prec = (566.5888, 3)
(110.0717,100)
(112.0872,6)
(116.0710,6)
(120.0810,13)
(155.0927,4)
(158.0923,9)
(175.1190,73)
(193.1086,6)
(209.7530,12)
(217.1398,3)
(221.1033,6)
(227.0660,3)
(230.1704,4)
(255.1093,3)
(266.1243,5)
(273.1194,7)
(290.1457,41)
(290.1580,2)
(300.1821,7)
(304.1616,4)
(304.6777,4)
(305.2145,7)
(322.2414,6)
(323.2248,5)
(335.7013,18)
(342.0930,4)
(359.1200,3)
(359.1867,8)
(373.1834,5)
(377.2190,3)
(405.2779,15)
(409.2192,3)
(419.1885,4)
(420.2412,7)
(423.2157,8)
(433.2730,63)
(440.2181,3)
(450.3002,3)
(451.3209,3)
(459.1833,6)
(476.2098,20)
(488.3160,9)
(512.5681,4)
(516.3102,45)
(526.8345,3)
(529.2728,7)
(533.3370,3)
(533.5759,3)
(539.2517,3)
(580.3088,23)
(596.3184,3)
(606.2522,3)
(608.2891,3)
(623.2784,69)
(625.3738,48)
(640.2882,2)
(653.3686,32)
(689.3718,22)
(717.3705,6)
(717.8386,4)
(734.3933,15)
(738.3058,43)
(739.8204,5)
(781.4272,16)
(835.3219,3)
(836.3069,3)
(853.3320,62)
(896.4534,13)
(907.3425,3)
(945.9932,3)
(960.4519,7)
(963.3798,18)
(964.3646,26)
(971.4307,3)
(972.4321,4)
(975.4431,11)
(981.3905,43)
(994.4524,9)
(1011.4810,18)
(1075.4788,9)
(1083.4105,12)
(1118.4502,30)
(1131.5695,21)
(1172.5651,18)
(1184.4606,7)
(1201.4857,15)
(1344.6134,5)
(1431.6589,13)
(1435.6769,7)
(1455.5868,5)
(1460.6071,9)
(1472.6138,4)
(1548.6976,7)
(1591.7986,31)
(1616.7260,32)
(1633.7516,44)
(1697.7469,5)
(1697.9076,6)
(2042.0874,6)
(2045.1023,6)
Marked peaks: y1 +R (175.1190), y2 +D (290.1457), y3 +E (419.1885), y4 +G (476.2098), y5 +F (623.2784), y6 +D (738.3058), y7 +D (853.3320), y8 +Q (981.3905), y9 +H (1118.4502), b1 +(+304.21)-Q (433.2730), b2 +M(+15.99) (580.3088), b3 +H (717.3705), b3 2+ (359.1867), b4 2+ +Q (423.2157), b5 +D (960.4519), b6 +D (1075.4788), b8 2+ +FG (640.2882), y1-NH3 (158.0923), y2-NH3 (273.1194), y4-NH3 (459.1833), y5-NH3 (606.2522), y7-H2O (835.3219), y7-NH3 (836.3069), y8-H2O (963.3798), y8-NH3 (964.3646), y10-CH4SO (1201.4857), b2-CH4SO (516.3102), b3-CH4SO (653.3686), b4-CH4SO (781.4272), b5-CH4SO (896.4534), b6-CH4SO (1011.4810), b9-CH4SO (1344.6134), a1 (405.2779), a3 (689.3718), parent (1697.7469), int HQ (266.1243), int QDD (359.1200), immonium H (110.0717), immonium R-NH3 (112.0872), immonium F (120.0810), intact tag (305.2145)
Top candidate: (+304.21)-QM(+15.99)HQDDFGEDR
Reliability: secure
Modifications: a TMTpro tag on the N-terminus and oxidation on M2
Precursor error: +0.6 ppm
Intensity explained: 65%
Bond coverage: 10 of 10
Protein: Elongator complex protein 1 (ELP1, A0A9F2NQY4)
Residues: 147-157
Neutral mass: 1696.745 Da
Order not shown by the fragments: none

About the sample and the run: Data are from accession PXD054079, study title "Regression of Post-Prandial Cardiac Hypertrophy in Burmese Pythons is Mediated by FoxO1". organism=Python bivittatus. Recorded for this sample: material: heart ventricle tissue; mixed: pooled feeding timepoints (TMT multiplex). enzyme=trypsin. MS used: Q Exactive HF-X. Fragments with a clear isotope pattern were recalculated as singly charged ions.